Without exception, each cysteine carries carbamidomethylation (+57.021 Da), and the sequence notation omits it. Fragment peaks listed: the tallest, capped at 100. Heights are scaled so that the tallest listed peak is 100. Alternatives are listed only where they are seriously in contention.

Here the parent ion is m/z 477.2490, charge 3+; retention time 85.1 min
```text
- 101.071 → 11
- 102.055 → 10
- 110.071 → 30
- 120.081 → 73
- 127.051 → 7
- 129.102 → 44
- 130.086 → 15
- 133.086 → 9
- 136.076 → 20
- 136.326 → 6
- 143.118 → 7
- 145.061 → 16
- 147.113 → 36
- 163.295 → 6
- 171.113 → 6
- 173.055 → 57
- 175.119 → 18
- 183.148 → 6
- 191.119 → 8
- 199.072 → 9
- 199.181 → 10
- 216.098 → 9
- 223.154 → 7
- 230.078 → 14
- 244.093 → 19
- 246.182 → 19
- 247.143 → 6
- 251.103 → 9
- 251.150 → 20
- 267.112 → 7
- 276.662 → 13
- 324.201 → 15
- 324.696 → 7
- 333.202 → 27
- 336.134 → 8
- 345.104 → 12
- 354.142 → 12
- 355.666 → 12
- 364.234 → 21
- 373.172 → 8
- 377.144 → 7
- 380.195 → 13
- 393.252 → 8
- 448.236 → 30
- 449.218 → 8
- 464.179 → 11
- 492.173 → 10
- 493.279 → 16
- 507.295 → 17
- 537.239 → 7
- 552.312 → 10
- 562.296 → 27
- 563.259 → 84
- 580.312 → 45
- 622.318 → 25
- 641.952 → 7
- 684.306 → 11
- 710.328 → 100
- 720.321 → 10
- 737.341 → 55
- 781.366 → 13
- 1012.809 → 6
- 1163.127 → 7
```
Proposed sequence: LLHESIDDNFVK
Probability correct: 99%
PTMs: none
Formula: C64H100N16O21
Theoretical neutral mass: 1428.7249 Da
Mass error: +0.2 ppm
Explained intensity: 46%
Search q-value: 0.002
Organism: Saccharomyces cerevisiae
Order not fixed by the main ion series: L1-H3
Peak labels:
102.055	immonium E
110.071	immonium H
120.081	immonium F
129.102	y1-H2O
130.086	y1-NH3
147.113	y1
199.181	a2
246.182	y2
247.143	b4^2+
336.134	int(HES-H2O)
345.104	int(DDN)
354.142	int(HES)
364.234	b3
377.144	int(DNF)
380.195	int(LHE)
393.252	y3
492.173	int(DDNF)
493.279	b4
507.295	y4
552.312	a5
562.296	b5-H2O
580.312	b5
622.318	y5
720.321	y6-NH3
737.341	y6

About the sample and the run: The material is from Saccharomyces cerevisiae. Mitochondria solubilised in digitonin for blue-native PAGE slices, or in Laemmli buffer for SDS-PAGE sections; in-gel tryptic digestion; nano-LC C18 reversed phase; Orbitrap Exploris 480, positive mode, data-dependent HCD MS/MS, label-free. Sample conditions: material: mitochondria. Protease for the digest: trypsin. The mass spectrometer was Orbitrap Exploris 480.